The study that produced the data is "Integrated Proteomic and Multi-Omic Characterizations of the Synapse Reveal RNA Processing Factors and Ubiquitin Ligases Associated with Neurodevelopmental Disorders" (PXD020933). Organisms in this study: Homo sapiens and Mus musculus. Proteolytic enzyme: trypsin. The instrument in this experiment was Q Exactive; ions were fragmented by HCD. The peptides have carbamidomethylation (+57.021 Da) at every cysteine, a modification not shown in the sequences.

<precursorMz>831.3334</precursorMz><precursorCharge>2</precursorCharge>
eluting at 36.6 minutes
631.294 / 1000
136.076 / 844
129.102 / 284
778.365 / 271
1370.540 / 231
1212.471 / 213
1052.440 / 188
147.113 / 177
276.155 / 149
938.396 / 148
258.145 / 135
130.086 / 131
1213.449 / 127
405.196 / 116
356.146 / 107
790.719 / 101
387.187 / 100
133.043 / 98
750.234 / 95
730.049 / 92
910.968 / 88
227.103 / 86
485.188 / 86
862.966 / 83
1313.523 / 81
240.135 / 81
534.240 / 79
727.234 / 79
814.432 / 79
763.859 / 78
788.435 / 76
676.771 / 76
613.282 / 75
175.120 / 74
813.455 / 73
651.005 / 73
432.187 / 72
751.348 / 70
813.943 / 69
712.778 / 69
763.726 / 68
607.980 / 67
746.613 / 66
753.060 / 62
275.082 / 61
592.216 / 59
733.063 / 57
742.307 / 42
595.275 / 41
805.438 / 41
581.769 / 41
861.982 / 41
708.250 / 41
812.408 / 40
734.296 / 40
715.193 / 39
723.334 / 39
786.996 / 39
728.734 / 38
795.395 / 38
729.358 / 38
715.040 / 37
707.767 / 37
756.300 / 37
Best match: AGYGTCNCFPEEEK - 99%
Mods: only the fixed ones
Chemical formula: C69H100N18O26S2
Error: +1.5 ppm
Matched intensity: 67%
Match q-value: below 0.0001
Protein's organism: Homo sapiens
Measured neutral mass: 1660.652 Da
Assignments: 631.294 (y5); 136.076 (imm. Y); 129.102 (y1-H2O); 778.365 (y6); 1370.540 (y11); 1212.471 (y9); 1052.440 (y8); 147.113 (y1); 276.155 (y2); 938.396 (y7); 258.145 (y2-H2O); 130.086 (y1-NH3); 405.196 (y3); 356.146 (internal PEE); 387.187 (y3-H2O); 133.043 (imm. C(cam)); 227.103 (internal PE); 485.188 (internal PEEE); 1313.523 (y10); 534.240 (y4); 676.771 (y11-H2O++); 613.282 (y5-H2O); 432.187 (b5-H2O); 275.082 (internal CN); 592.216 (b6-H2O)